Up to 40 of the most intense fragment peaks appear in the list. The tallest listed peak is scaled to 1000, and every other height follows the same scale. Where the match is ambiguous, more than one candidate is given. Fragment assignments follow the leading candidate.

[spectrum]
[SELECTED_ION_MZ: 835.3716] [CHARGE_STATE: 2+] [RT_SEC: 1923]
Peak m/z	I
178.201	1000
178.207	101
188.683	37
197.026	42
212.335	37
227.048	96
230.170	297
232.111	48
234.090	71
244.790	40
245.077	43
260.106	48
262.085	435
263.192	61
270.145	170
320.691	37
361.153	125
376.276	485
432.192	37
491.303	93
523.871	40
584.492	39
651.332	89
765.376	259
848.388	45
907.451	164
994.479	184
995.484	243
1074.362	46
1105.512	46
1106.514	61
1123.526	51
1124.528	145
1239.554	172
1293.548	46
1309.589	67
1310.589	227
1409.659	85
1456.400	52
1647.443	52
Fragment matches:
y1 376.276
y2 491.303
y3 651.332
y4 765.376
y6 907.451
y7 994.479
y8 1123.526
y10 1309.589
b2 262.085
b3 361.153
b4 432.192
y8-H2O 1105.512
a2 234.090
C(cam)V-CO internal 232.111
DE internal 245.077
C(cam)V internal 260.106
whole tag 230.170
y8-H2O M+1 1106.514
First choice: TC(cam)VADESAANC(cam)DK(tmt) [99%]
Modified residues: carbamidomethylation on C2, carbamidomethylation on C11 and a TMT 6/10/11-plex tag on K13
Intensity explained: 48%
Bonds covered: 10 of 12
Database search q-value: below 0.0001
From protein: Albumin (Alb, P07724)
Taxon: Mus musculus

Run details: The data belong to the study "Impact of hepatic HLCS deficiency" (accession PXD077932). The sample derives from Mus musculus. Experimental condition: run type: fraction series; material: liver; genotype: Hlcs floxed; time: 24 h fasted; tmt mix: eGFP-injected control and iCre-injected Hlcs liver knockout; fraction: 24. Protein digestion was performed with trypsin. Acquisition: HCD on Orbitrap Fusion Lumos.